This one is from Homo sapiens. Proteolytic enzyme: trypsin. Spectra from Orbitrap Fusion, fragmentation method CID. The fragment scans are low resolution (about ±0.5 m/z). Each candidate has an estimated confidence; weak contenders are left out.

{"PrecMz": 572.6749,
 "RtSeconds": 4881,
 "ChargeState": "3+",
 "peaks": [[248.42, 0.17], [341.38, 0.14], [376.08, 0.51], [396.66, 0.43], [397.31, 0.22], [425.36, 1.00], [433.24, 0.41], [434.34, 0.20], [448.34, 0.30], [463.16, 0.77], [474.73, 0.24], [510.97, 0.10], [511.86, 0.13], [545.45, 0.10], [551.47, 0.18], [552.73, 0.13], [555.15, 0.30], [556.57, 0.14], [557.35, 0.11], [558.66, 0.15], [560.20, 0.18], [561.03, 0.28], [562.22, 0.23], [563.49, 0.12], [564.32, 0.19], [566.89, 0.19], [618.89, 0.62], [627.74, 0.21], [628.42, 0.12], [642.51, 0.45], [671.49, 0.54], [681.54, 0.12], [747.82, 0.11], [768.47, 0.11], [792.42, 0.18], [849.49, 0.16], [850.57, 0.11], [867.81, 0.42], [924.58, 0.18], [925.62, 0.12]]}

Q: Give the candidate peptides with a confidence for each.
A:
1. (+229.16)-APLK(+42.01)SVGPDFGK(+229.16): firm, 99%

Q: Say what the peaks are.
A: 341.38 (b(4)++); 376.08 (y(1)); 396.66 (y(5)++ or y(9)-H2O+++); 425.36 (y(6)++); 433.24 (y(2)); 463.16 (b(7)++); 474.73 (y(7)++); 566.89 (p-H2O+++); 642.51 (b(10)++); 681.54 (b(4)); 768.47 (b(5)); 792.42 (y(5)); 849.49 (y(6)); 850.57 (y(6) iso1); 924.58 (b(7)); 925.62 (b(7) iso1)

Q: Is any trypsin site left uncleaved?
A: None.

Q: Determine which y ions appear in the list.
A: y1, y2, y5, y6 and y7.

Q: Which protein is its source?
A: DNA-dependent protein kinase catalytic subunit (PRKDC, P78527), residues 2691 to 2702.

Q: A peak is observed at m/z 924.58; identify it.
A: mz=924.58; ion=b(7); description=the first 7 residues (APLKSVG), charge 1+